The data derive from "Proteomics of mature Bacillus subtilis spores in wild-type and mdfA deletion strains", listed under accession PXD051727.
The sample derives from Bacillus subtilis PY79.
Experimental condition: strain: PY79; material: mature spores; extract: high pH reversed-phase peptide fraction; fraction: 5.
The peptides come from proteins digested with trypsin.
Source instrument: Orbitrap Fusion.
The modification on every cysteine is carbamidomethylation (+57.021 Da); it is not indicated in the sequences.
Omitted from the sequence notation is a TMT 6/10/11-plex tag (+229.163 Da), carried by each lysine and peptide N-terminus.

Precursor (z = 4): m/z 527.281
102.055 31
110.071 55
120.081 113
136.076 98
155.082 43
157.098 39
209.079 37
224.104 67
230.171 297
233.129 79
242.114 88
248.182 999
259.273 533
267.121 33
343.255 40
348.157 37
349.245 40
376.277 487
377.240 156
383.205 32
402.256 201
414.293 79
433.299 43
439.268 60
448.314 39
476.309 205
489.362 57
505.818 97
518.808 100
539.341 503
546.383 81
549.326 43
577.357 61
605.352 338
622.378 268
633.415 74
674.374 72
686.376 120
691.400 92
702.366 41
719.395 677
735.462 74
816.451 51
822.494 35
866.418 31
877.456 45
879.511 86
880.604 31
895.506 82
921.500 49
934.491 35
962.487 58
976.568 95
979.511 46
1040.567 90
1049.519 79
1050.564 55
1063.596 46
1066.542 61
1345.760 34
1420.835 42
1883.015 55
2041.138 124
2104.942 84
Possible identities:
1. FVENPYSPGSLM[Oxidation]YK: high, 99%
PTMs: oxidation on M12; Calculated mass: 2105.0909 Da; Backbone bonds with an ion: 10 of 13; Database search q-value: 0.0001; From protein: Surfactin synthase subunit 2 (srfAB, Q04747); Organism: Bacillus subtilis; Precursor neutral mass: 2105.095 Da
Fragment assignments: E immonium at 102.055 | F immonium at 120.081 | Y immonium at 136.076 | int. PG at 155.082 | int. SPG-H2O at 224.104 | tag ion at 230.171 | int. SPG at 242.114 | int. PYS at 348.157 | a1 at 349.245 | y1 at 376.277 | b1 at 377.240 | a2 at 448.314 | b2 at 476.309 | y2 at 539.341 | a3 at 577.357 | b3 at 605.352 | y3-CH4SO at 622.378 | y3 at 686.376 | a4 at 691.400 | b4-NH3 at 702.366 | b4 at 719.395 | y4-CH4SO at 735.462 | b5 at 816.451 | y5-CH4SO at 822.494 | y6-CH4SO at 879.511 | b6-NH3 at 962.487 | y7-CH4SO at 976.568 | b6 at 979.511 | y7 at 1040.567 | b7-NH3 at 1049.519 | y8-CH4SO at 1063.596 | b7 at 1066.542